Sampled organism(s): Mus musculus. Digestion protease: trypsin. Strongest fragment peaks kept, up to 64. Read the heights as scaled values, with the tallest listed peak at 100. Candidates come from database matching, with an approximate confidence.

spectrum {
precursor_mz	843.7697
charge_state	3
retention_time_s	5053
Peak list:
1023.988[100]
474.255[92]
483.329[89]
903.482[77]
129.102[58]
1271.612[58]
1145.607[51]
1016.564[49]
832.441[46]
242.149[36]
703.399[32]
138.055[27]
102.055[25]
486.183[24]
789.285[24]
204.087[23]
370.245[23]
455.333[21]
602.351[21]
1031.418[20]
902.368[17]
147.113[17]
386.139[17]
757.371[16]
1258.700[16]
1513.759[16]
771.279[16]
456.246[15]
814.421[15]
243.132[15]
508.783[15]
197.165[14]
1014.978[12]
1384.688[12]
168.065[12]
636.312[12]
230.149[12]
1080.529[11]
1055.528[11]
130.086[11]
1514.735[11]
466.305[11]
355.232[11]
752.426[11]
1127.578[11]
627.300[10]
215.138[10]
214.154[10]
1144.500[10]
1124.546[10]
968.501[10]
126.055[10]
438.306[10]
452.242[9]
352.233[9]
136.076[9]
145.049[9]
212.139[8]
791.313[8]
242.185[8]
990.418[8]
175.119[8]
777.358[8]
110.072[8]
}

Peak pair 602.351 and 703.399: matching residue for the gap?
Taking the difference yields 101.048, in agreement with threonine (T), residue mass 101.048.

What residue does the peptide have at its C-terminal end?
Lysine, written K.

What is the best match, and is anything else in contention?
KLQIPGDTDSSEIELAETKPTEK
Probability: 0.99

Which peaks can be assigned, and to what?
1023.988 → y19++
474.255 → y4+
483.329 → b4+
903.482 → y8+
129.102 → y1-H2O+
1271.612 → b12+
1145.607 → y10+
1016.564 → y9+
832.441 → y7+
242.149 → int. LQ
703.399 → y6+
102.055 → immonium E
486.183 → int. PGDTD
370.245 → b3+
455.333 → a4+
602.351 → y5+
147.113 → y1+
757.371 → b14++
1258.700 → y11+
456.246 → y4-H2O+
814.421 → y7-H2O+
243.132 → int. EI
508.783 → y9++
1014.978 → y19-H2O++
1384.688 → b13+
636.312 → b12++
230.149 → int. TK
1080.529 → y20++
1055.528 → b10+
130.086 → y1-NH3+
466.305 → b4-NH3+
355.232 → int. LQI
752.426 → b7+
1127.578 → b21++
627.300 → b12-H2O++
215.138 → int. EI-CO
214.154 → int. LQ-CO
1124.546 → b11-H2O+
968.501 → b9+
452.242 → y8++
352.233 → b3-H2O+
212.139 → int. TK-H2O
242.185 → b2+

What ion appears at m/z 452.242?
Ion y8++ is the peak at m/z 452.242: the last 8 residues (AETKPTEK), charge 2+.

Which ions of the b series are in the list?
b2, b3, b4, b7, b9, b10, b12, b13, b14 and b21.